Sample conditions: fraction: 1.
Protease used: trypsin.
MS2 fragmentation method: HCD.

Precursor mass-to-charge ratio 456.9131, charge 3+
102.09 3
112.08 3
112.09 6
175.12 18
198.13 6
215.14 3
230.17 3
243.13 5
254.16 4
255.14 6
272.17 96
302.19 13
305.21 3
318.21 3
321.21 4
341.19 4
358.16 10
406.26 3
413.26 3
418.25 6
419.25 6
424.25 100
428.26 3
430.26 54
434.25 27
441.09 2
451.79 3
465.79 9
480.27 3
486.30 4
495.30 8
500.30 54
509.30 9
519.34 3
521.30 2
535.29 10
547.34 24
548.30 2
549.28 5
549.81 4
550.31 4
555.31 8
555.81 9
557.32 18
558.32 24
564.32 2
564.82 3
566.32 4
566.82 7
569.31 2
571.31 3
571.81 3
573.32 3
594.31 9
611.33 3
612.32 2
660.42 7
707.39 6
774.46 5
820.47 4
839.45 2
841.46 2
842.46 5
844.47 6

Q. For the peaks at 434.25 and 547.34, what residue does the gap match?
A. Spacing 113.09 -> leucine or isoleucine (L/I), residue mass 113.08.

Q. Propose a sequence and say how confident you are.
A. (+304.21)-EILNRS(+79.97)PR [99%]

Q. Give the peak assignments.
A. 175.12 y1, 272.17 y2, 434.25 b1, 547.34 b2, 660.42 b3, 774.46 b4, 465.79 b5 2+, 549.28 b6 2+, 254.16 y2-H2O, 255.14 y2-NH3, 341.19 y3-H3PO4, 611.33 y5-H3PO4, 419.25 y7-H3PO4 2+, 500.30 b6-H3PO4 2+, 406.26 a1, 519.34 a2, 424.25 prec-H3PO4 3+, 112.09 Imm-R-NH3, 305.21 tag ion